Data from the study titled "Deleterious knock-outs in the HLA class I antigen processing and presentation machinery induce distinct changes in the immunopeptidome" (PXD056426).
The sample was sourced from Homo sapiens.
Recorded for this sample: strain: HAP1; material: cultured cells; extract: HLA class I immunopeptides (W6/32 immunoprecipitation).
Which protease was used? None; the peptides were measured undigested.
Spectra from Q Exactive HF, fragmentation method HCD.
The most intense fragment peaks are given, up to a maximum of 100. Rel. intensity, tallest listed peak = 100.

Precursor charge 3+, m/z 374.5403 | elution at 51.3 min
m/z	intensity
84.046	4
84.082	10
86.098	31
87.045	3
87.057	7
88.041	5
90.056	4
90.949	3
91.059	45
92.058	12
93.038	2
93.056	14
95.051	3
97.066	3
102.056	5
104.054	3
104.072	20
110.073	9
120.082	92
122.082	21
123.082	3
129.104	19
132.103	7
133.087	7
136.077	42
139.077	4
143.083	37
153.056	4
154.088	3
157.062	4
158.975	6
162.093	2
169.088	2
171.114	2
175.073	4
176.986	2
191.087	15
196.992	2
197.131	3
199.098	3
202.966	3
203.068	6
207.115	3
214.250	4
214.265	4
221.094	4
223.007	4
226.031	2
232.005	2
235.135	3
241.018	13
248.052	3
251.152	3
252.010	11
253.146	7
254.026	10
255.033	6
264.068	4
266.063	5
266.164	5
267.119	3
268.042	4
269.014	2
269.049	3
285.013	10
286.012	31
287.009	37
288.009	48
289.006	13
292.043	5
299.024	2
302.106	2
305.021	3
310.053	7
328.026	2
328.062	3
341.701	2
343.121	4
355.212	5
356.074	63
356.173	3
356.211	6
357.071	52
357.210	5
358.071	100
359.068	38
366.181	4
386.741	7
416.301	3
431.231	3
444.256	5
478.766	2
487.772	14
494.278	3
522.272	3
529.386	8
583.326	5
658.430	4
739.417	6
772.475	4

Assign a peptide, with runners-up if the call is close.
FSDNEIRKL, 99%

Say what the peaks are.
84.05 Imm-E-H2O; 84.08 Imm-K-NH3; 86.10 Imm-L/I; 87.06 Imm-N; 88.04 Imm-D; 102.06 Imm-E; 120.08 Imm-F; 132.10 y1; 207.12 a2; 386.74 y6++; 416.30 y3; 444.26 y7++; 478.77 y8-H2O++; 487.77 y8++; 529.39 y4; 658.43 y5; 772.48 y6

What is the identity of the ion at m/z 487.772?
Peak m/z 487.772 -> y8++: the last 8 residues (SDNEIRKL), charge 2+.